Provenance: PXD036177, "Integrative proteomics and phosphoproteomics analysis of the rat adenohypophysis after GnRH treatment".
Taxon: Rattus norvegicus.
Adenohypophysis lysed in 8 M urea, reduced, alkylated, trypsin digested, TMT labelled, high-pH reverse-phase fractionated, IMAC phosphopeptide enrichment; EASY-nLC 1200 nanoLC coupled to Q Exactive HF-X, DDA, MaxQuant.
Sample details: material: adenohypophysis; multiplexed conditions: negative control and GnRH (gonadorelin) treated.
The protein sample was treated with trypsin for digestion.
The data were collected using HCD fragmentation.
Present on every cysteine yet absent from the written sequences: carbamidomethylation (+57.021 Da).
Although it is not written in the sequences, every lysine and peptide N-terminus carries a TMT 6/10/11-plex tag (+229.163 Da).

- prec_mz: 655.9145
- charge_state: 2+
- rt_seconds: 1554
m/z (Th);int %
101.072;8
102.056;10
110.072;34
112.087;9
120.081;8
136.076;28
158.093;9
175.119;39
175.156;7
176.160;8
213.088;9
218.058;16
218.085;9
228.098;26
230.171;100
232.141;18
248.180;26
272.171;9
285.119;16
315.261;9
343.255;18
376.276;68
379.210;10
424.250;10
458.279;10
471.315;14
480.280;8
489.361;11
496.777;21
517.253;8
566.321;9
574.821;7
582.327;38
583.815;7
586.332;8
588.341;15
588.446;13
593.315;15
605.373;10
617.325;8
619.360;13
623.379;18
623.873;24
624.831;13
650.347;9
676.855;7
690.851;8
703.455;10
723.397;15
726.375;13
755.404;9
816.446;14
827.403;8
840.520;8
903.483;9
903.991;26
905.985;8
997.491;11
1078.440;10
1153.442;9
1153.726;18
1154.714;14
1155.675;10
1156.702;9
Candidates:
1. LQHDVLK (confident, 99%)
Formula: C54[13C]8H105N13[15N]2O15 | Calculated monoisotopic mass: 1309.8124 Da | Error: +1.6 ppm | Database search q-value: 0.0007 | Precursor neutral mass: 1309.814 Da | Residues the ladder does not order: none
Fragment annotation:
m/z 376.276: y1
m/z 489.361: y2
m/z 703.455: y4
m/z 840.520: y5
m/z 343.255: b1
m/z 471.315: b2
m/z 723.397: b4
m/z 315.261: a1
m/z 101.072: Q immonium
m/z 110.072: H immonium
m/z 230.171: cleaved tag